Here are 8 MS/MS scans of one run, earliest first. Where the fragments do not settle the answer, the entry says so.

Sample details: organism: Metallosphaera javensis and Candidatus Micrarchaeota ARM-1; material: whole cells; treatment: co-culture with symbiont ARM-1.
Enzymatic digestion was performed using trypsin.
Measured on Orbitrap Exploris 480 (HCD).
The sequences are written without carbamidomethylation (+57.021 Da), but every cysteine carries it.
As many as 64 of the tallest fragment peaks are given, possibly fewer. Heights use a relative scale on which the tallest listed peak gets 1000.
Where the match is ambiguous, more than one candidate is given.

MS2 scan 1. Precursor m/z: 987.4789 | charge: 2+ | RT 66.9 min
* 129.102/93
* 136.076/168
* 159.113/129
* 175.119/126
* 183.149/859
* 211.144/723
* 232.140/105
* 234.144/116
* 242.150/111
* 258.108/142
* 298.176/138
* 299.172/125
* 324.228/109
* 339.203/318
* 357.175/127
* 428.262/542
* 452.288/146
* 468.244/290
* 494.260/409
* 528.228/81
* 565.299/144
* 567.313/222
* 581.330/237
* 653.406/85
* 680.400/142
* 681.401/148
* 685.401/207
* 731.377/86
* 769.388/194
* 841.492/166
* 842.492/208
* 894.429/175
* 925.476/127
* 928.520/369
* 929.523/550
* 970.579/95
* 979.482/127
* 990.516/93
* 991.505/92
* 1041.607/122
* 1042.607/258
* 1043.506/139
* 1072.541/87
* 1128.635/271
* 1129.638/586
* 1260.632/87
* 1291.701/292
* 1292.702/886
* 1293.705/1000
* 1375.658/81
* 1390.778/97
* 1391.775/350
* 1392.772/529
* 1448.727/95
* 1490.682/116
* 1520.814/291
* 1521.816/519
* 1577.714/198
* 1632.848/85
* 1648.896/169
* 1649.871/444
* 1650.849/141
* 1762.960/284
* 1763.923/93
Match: SVPLSN[+0.9840]DTSFGVGFAPYSK
Est. probability: 0.90
Modified residues: deamidation on N6; Calculated mass: 1972.9418 Da; Share of listed intensity explained: 14%; Backbone bonds with an ion: 11 of 18; Observed mass: 1972.943 Da
What each peak is:
* 129.102/93 "y1-H2O"
* 136.076/168 "immonium Y"
* 159.113/129 "a2"
* 175.119/126 "?"
* 183.149/859 "?"
* 211.144/723 "?"
* 232.140/105 "?"
* 234.144/116 "y2"
* 242.150/111 "?"
* 258.108/142 "?"
* 298.176/138 "?"
* 299.172/125 "?"
* 324.228/109 "?"
* 339.203/318 "?"
* 357.175/127 "?"
* 428.262/542 "?"
* 452.288/146 "?"
* 468.244/290 "?"
* 494.260/409 "y4"
* 528.228/81 "?"
* 565.299/144 "y5"
* 567.313/222 "?"
* 581.330/237 "?"
* 653.406/85 "?"
* 680.400/142 "?"
* 681.401/148 "?"
* 685.401/207 "?"
* 731.377/86 "?"
* 769.388/194 "y7"
* 841.492/166 "?"
* 842.492/208 "?"
* 894.429/175 "y17²⁺"
* 925.476/127 "y9"
* 928.520/369 "?"
* 929.523/550 "?"
* 970.579/95 "?"
* 979.482/127 "?"
* 990.516/93 "?"
* 991.505/92 "?"
* 1041.607/122 "?"
* 1042.607/258 "?"
* 1043.506/139 "?"
* 1072.541/87 "y10"
* 1128.635/271 "?"
* 1129.638/586 "?"
* 1260.632/87 "y12"
* 1291.701/292 "?"
* 1292.702/886 "?"
* 1293.705/1000 "?"
* 1375.658/81 "y13"
* 1390.778/97 "?"
* 1391.775/350 "?"
* 1392.772/529 "?"
* 1448.727/95 "?"
* 1490.682/116 "y14"
* 1520.814/291 "?"
* 1521.816/519 "?"
* 1577.714/198 "y15"
* 1632.848/85 "?"
* 1648.896/169 "?"
* 1649.871/444 "?"
* 1650.849/141 "?"
* 1762.960/284 "?"
* 1763.923/93 "?"

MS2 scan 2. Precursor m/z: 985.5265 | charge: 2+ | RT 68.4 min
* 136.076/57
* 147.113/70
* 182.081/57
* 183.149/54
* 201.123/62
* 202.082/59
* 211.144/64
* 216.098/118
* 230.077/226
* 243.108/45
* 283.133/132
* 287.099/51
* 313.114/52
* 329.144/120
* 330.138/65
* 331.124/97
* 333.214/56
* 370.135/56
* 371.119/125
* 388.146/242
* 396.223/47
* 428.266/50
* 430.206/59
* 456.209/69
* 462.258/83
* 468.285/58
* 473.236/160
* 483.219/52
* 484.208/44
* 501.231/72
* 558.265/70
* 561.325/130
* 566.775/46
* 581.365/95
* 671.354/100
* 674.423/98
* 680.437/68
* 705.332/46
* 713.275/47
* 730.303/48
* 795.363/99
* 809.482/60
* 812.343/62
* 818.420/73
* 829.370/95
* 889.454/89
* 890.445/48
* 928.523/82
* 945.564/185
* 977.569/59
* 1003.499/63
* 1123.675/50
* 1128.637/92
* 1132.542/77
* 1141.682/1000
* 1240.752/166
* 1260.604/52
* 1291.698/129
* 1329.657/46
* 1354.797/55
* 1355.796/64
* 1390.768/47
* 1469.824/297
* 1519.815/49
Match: unidentified
Observed mass: 1969.038 Da

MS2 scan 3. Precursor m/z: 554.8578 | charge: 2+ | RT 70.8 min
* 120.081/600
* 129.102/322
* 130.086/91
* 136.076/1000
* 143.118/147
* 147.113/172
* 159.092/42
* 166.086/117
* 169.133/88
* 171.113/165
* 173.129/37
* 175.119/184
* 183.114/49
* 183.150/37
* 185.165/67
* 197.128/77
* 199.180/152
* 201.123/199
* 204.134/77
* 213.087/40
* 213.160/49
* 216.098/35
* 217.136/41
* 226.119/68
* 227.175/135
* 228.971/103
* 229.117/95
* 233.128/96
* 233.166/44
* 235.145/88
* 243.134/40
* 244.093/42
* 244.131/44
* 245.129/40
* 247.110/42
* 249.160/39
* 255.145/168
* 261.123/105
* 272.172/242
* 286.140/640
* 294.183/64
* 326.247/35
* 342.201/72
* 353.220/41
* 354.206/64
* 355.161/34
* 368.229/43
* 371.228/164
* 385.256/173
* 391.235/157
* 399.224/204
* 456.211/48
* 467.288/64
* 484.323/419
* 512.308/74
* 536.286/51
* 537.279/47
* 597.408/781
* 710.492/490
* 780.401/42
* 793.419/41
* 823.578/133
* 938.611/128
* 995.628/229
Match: no peptide assigned
Observed mass: 1107.701 Da

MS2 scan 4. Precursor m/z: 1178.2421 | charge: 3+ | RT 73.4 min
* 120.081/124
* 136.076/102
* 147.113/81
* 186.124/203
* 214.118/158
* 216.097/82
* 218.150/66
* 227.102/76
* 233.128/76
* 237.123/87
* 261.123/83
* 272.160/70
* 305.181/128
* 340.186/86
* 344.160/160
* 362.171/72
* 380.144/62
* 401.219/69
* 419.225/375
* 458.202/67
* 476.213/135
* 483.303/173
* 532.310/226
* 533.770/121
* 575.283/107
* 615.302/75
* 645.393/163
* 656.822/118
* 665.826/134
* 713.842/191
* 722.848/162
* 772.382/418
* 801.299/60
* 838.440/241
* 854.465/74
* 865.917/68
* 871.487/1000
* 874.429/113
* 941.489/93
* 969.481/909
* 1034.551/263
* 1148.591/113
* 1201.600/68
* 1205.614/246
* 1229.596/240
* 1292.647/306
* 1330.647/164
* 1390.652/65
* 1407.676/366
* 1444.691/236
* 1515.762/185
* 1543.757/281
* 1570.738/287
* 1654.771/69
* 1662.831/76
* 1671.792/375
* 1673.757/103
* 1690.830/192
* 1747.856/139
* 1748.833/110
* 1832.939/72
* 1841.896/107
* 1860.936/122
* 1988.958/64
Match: NVIRPEEMPYTNVFGITYDSGNYPELLNSAK picked at isotope +1
Est. probability: 0.99
Modified residues: none; Calculated mass: 3530.7028 Da; Share of listed intensity explained: 96%; Backbone bonds with an ion: 25 of 30; Observed mass: 3531.704 Da (M+1 peak)
What each peak is:
* 120.081/124 "immonium F"
* 136.076/102 "immonium Y"
* 147.113/81 "y1"
* 186.124/203 "a2"
* 214.118/158 "b2"
* 216.097/82 "internal-TN"
* 218.150/66 "y2"
* 227.102/76 "internal-PE"
* 233.128/76 "internal-PY-CO"
* 237.123/87 "?"
* 261.123/83 "internal-PY"
* 272.160/70 "internal-GIT"
* 305.181/128 "y3"
* 340.186/86 "internal-PEL"
* 344.160/160 "internal-PYT-H2O"
* 362.171/72 "internal-PYT"
* 380.144/62 "internal-TYD"
* 401.219/69 "?"
* 419.225/375 "y4"
* 458.202/67 "?"
* 476.213/135 "internal-PYTN"
* 483.303/173 "b4"
* 532.310/226 "y5"
* 533.770/121 "b9²⁺"
* 575.283/107 "internal-PYTNV"
* 615.302/75 "b10²⁺"
* 645.393/163 "y6"
* 656.822/118 "b11-H2O²⁺"
* 665.826/134 "b11²⁺"
* 713.842/191 "b12-H2O²⁺"
* 722.848/162 "b12²⁺"
* 772.382/418 "b13²⁺"
* 801.299/60 "?"
* 838.440/241 "b7"
* 854.465/74 "y8-NH3"
* 865.917/68 "b15-NH3²⁺"
* 871.487/1000 "y8"
* 874.429/113 "b15²⁺"
* 941.489/93 "a8"
* 969.481/909 "b8"
* 1034.551/263 "y9"
* 1148.591/113 "y10"
* 1201.600/68 "a10"
* 1205.614/246 "y11"
* 1229.596/240 "b10"
* 1292.647/306 "y12"
* 1330.647/164 "b11"
* 1390.652/65 "y13-NH3"
* 1407.676/366 "y13"
* 1444.691/236 "b12"
* 1515.762/185 "a13"
* 1543.757/281 "b13"
* 1570.738/287 "y14"
* 1654.771/69 "y15-NH3"
* 1662.831/76 "a14"
* 1671.792/375 "y15"
* 1673.757/103 "?"
* 1690.830/192 "b14"
* 1747.856/139 "b15"
* 1748.833/110 "?"
* 1832.939/72 "a16"
* 1841.896/107 "y17"
* 1860.936/122 "b16"
* 1988.958/64 "y18"

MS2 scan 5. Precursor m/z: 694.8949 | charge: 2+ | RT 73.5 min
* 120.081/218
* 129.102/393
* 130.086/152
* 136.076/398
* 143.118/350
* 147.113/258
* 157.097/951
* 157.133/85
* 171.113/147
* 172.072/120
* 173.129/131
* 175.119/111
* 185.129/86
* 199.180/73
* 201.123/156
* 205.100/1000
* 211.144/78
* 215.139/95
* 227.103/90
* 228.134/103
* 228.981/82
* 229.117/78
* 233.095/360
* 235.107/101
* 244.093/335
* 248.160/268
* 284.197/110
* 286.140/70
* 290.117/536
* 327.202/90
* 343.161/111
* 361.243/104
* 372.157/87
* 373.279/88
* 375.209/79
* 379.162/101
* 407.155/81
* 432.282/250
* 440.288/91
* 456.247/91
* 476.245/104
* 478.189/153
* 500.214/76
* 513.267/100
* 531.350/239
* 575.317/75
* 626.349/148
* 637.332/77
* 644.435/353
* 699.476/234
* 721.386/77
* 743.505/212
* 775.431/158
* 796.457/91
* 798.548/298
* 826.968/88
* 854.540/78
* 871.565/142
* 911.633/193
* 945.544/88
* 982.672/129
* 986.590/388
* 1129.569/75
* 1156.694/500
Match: TMGLN[+0.9840]QVIVAITK
Est. probability: 0.98
Modified residues: deamidation on N5; Calculated mass: 1387.7745 Da; Share of listed intensity explained: 59%; Backbone bonds with an ion: 11 of 12; Observed mass: 1387.775 Da
What each peak is:
* 120.081/218 "?"
* 129.102/393 "y1-H2O"
* 130.086/152 "y1-NH3"
* 136.076/398 "?"
* 143.118/350 "internal-GL-CO"
* 147.113/258 "y1"
* 157.097/951 "?"
* 157.133/85 "internal-AI-CO"
* 171.113/147 "internal-GL"
* 172.072/120 "?"
* 173.129/131 "?"
* 175.119/111 "?"
* 185.129/86 "internal-AI"
* 199.180/73 "?"
* 201.123/156 "internal-LN[+0.9840]-CO"
* 205.100/1000 "a2"
* 211.144/78 "?"
* 215.139/95 "internal-IT"
* 227.103/90 "?"
* 228.134/103 "internal-QV"
* 228.981/82 "?"
* 229.117/78 "internal-LN[+0.9840]"
* 233.095/360 "b2"
* 235.107/101 "?"
* 244.093/335 "internal-N[+0.9840]Q"
* 248.160/268 "y2"
* 284.197/110 "internal-IVA"
* 286.140/70 "internal-GLN[+0.9840]"
* 290.117/536 "b3"
* 327.202/90 "?"
* 343.161/111 "internal-N[+0.9840]QV"
* 361.243/104 "y3"
* 372.157/87 "?"
* 373.279/88 "?"
* 375.209/79 "?"
* 379.162/101 "?"
* 407.155/81 "?"
* 432.282/250 "y4"
* 440.288/91 "internal-QVIV"
* 456.247/91 "internal-LN[+0.9840]QV"
* 476.245/104 "?"
* 478.189/153 "?"
* 500.214/76 "b5-H2O"
* 513.267/100 "?"
* 531.350/239 "y5"
* 575.317/75 "?"
* 626.349/148 "?"
* 637.332/77 "?"
* 644.435/353 "y6"
* 699.476/234 "?"
* 721.386/77 "?"
* 743.505/212 "y7"
* 775.431/158 "?"
* 796.457/91 "?"
* 798.548/298 "?"
* 826.968/88 "?"
* 854.540/78 "y8-NH3"
* 871.565/142 "y8"
* 911.633/193 "?"
* 945.544/88 "?"
* 982.672/129 "?"
* 986.590/388 "y9"
* 1129.569/75 "?"
* 1156.694/500 "y11"

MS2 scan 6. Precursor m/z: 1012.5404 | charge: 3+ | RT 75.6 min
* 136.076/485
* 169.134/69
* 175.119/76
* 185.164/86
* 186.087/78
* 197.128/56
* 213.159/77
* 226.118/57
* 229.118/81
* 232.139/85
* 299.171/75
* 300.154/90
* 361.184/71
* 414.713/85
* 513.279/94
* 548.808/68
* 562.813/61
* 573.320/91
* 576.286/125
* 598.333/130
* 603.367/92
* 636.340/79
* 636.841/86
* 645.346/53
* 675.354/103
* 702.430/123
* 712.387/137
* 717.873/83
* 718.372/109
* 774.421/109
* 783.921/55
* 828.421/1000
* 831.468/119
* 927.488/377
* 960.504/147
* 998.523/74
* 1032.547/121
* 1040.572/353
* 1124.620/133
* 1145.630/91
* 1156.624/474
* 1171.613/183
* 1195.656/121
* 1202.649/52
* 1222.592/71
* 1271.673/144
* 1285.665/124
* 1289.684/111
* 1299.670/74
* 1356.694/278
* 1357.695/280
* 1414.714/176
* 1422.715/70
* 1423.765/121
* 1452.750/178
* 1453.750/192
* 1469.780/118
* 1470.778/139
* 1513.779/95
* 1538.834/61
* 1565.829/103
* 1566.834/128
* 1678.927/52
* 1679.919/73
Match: RVAYIVESNLGSYILGQMIVPQLEEGR picked at isotope +1
Est. probability: 0.99
Modified residues: none; Calculated mass: 3033.5957 Da; Share of listed intensity explained: 72%; Backbone bonds with an ion: 18 of 26; Observed mass: 3034.599 Da (M+1 peak)
What each peak is:
* 136.076/485 "immonium Y"
* 169.134/69 "internal-VP-CO"
* 175.119/76 "y1"
* 185.164/86 "internal-IV-CO"
* 186.087/78 "internal-GQ"
* 197.128/56 "internal-VP"
* 213.159/77 "internal-IV"
* 226.118/57 "internal-PQ"
* 229.118/81 "internal-VE"
* 232.139/85 "y2"
* 299.171/75 "internal-LGQ"
* 300.154/90 "?"
* 361.184/71 "y3"
* 414.713/85 "y7²⁺"
* 513.279/94 "?"
* 548.808/68 "?"
* 562.813/61 "?"
* 573.320/91 "b10²⁺"
* 576.286/125 "?"
* 598.333/130 "?"
* 603.367/92 "b5"
* 636.340/79 "b12-H2O²⁺"
* 636.841/86 "b12-H2O²⁺ isotope"
* 645.346/53 "b12²⁺"
* 675.354/103 "?"
* 702.430/123 "b6"
* 712.387/137 "?"
* 717.873/83 "b13-H2O²⁺"
* 718.372/109 "b13-H2O²⁺ isotope"
* 774.421/109 "b14-H2O²⁺"
* 783.921/55 "?"
* 828.421/1000 "y7"
* 831.468/119 "b7"
* 927.488/377 "y8"
* 960.504/147 "?"
* 998.523/74 "?"
* 1032.547/121 "b9"
* 1040.572/353 "y9"
* 1124.620/133 "?"
* 1145.630/91 "b10"
* 1156.624/474 "?"
* 1171.613/183 "y10"
* 1195.656/121 "?"
* 1202.649/52 "b11"
* 1222.592/71 "?"
* 1271.673/144 "b12-H2O"
* 1285.665/124 "?"
* 1289.684/111 "b12"
* 1299.670/74 "y11"
* 1356.694/278 "y12"
* 1357.695/280 "y12 isotope"
* 1414.714/176 "?"
* 1422.715/70 "?"
* 1423.765/121 "?"
* 1452.750/178 "b13"
* 1453.750/192 "b13 isotope"
* 1469.780/118 "y13"
* 1470.778/139 "y13 isotope"
* 1513.779/95 "?"
* 1538.834/61 "?"
* 1565.829/103 "b14"
* 1566.834/128 "b14 isotope"
* 1678.927/52 "b15"
* 1679.919/73 "b15 isotope"

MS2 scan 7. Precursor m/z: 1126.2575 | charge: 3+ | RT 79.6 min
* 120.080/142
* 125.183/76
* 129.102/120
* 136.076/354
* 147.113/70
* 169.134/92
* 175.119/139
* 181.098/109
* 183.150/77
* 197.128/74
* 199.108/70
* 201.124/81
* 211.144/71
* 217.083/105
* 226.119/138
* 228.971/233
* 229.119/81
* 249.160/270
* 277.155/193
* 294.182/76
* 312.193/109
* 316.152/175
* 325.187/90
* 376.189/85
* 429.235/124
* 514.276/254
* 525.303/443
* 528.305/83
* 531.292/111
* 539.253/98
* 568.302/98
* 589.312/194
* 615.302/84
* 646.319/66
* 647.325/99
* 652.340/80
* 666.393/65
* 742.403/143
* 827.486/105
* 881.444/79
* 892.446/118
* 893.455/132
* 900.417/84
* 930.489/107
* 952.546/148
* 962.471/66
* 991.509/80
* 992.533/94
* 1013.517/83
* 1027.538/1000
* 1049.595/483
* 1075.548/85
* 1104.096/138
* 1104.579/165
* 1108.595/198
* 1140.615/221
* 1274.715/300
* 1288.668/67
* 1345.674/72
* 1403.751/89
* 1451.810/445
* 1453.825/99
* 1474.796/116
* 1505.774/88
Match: GTLDVELGAYLTYTEGLQPTIIPPMIPGPYR picked at isotope +1
Est. probability: 0.60
Observed mass: 3375.751 Da (M+1 peak)
What each peak is:
* 120.080/142 "?"
* 125.183/76 "?"
* 129.102/120 "?"
* 136.076/354 "immonium Y"
* 147.113/70 "?"
* 169.134/92 "?"
* 175.119/139 "y1"
* 181.098/109 "?"
* 183.150/77 "?"
* 197.128/74 "?"
* 199.108/70 "?"
* 201.124/81 "?"
* 211.144/71 "?"
* 217.083/105 "?"
* 226.119/138 "?"
* 228.971/233 "?"
* 229.119/81 "?"
* 249.160/270 "?"
* 277.155/193 "?"
* 294.182/76 "internal-PTI-H2O"
* 312.193/109 "internal-PTI"
* 316.152/175 "?"
* 325.187/90 "?"
* 376.189/85 "?"
* 429.235/124 "internal-TLDV"
* 514.276/254 "y9²⁺"
* 525.303/443 "?"
* 528.305/83 "?"
* 531.292/111 "?"
* 539.253/98 "?"
* 568.302/98 "?"
* 589.312/194 "y5"
* 615.302/84 "b6"
* 646.319/66 "?"
* 647.325/99 "?"
* 652.340/80 "?"
* 666.393/65 "?"
* 742.403/143 "?"
* 827.486/105 "?"
* 881.444/79 "?"
* 892.446/118 "?"
* 893.455/132 "?"
* 900.417/84 "?"
* 930.489/107 "y8"
* 952.546/148 "?"
* 962.471/66 "?"
* 991.509/80 "?"
* 992.533/94 "?"
* 1013.517/83 "?"
* 1027.538/1000 "y9"
* 1049.595/483 "?"
* 1075.548/85 "?"
* 1104.096/138 "?"
* 1104.579/165 "?"
* 1108.595/198 "?"
* 1140.615/221 "y10"
* 1274.715/300 "?"
* 1288.668/67 "?"
* 1345.674/72 "?"
* 1403.751/89 "?"
* 1451.810/445 "y13"
* 1453.825/99 "?"
* 1474.796/116 "?"
* 1505.774/88 "?"

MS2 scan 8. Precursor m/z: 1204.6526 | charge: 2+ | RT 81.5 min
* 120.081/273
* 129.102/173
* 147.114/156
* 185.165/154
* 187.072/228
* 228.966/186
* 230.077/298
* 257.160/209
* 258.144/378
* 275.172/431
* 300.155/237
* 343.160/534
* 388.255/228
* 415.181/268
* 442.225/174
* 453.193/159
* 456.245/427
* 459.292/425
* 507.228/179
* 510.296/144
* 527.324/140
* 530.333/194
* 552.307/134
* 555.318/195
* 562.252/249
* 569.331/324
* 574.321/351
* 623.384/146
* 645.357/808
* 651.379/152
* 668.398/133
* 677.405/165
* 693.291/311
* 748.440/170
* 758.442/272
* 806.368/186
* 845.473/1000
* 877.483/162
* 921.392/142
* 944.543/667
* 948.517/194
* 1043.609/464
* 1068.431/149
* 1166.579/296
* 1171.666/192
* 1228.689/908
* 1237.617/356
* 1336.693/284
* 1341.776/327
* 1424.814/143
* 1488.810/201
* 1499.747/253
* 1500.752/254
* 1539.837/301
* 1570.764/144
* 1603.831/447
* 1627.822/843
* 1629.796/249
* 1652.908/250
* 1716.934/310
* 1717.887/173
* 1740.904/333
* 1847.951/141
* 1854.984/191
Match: LVNN[+0.9840]LLIGAYVASMAEAFNLGVK
Est. probability: 0.60
Next best: LVN[+0.9840]NLLIGAYVASMAEAFNLGVK [0.35]
Same sequence; the site is what is uncertain.
Observed mass: 2407.291 Da
What each peak is, taking the likeliest candidate:
* 120.081/273 "immonium F"
* 129.102/173 "y1-H2O"
* 147.114/156 "y1"
* 185.165/154 "a2"
* 187.072/228 "?"
* 228.966/186 "?"
* 230.077/298 "?"
* 257.160/209 "?"
* 258.144/378 "internal-VAS"
* 275.172/431 "?"
* 300.155/237 "?"
* 343.160/534 "internal-NN[+0.9840]L"
* 388.255/228 "?"
* 415.181/268 "?"
* 442.225/174 "b4"
* 453.193/159 "?"
* 456.245/427 "internal-NN[+0.9840]LL"
* 459.292/425 "?"
* 507.228/179 "?"
* 510.296/144 "?"
* 527.324/140 "a5"
* 530.333/194 "y5"
* 552.307/134 "?"
* 555.318/195 "b5"
* 562.252/249 "?"
* 569.331/324 "?"
* 574.321/351 "?"
* 623.384/146 "?"
* 645.357/808 "?"
* 651.379/152 "b6-NH3"
* 668.398/133 "b6"
* 677.405/165 "y6"
* 693.291/311 "?"
* 748.440/170 "y7"
* 758.442/272 "?"
* 806.368/186 "?"
* 845.473/1000 "?"
* 877.483/162 "y8"
* 921.392/142 "?"
* 944.543/667 "?"
* 948.517/194 "y9"
* 1043.609/464 "?"
* 1068.431/149 "?"
* 1166.579/296 "y11"
* 1171.666/192 "b11"
* 1228.689/908 "?"
* 1237.617/356 "y12"
* 1336.693/284 "y13"
* 1341.776/327 "?"
* 1424.814/143 "?"
* 1488.810/201 "?"
* 1499.747/253 "y14"
* 1500.752/254 "y14 isotope"
* 1539.837/301 "?"
* 1570.764/144 "y15"
* 1603.831/447 "?"
* 1627.822/843 "y16"
* 1629.796/249 "?"
* 1652.908/250 "?"
* 1716.934/310 "?"
* 1717.887/173 "?"
* 1740.904/333 "y17"
* 1847.951/141 "?"
* 1854.984/191 "?"